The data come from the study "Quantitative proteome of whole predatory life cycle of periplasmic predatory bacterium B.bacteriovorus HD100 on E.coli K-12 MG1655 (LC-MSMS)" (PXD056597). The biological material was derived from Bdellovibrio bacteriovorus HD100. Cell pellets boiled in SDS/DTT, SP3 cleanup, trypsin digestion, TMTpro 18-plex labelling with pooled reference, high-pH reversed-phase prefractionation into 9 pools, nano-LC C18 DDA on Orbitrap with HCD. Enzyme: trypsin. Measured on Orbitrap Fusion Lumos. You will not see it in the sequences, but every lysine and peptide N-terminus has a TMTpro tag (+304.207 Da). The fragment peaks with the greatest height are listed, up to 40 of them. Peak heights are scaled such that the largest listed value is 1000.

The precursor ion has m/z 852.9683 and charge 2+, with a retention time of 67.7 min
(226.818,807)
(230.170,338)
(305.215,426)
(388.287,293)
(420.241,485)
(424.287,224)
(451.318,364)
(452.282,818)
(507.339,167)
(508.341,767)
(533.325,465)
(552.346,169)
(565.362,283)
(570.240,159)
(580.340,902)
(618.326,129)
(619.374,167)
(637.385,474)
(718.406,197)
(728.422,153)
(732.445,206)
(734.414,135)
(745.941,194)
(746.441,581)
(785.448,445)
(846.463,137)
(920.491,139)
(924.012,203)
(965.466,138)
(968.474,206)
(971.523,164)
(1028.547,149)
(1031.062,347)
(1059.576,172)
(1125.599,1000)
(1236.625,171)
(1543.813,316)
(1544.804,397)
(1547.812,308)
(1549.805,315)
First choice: FQPGWGYNK
Estimated confidence: confident
Mods: only the fixed ones | Molecular formula: C69[13C]14H119N15[15N]4O19 | Theoretical neutral mass: 1703.9281 Da | Precursor error: -3.5 ppm | Explained intensity: 40% | Backbone bonds with an ion: 8 of 8 | Source protein: Cytochrome c3 (Bd1607, Q6MMM0) | Location: 32-40
Peak labels: 1125.599 y7 | 580.340 b2 | 452.282 b1 | 785.448 y4 | 305.215 intact tag | 451.318 y1 | 565.362 y2 | 424.287 a1 | 552.346 a2 | 971.523 y5 | 728.422 y3 | 1028.547 y6 | 920.491 b5 | 734.414 b4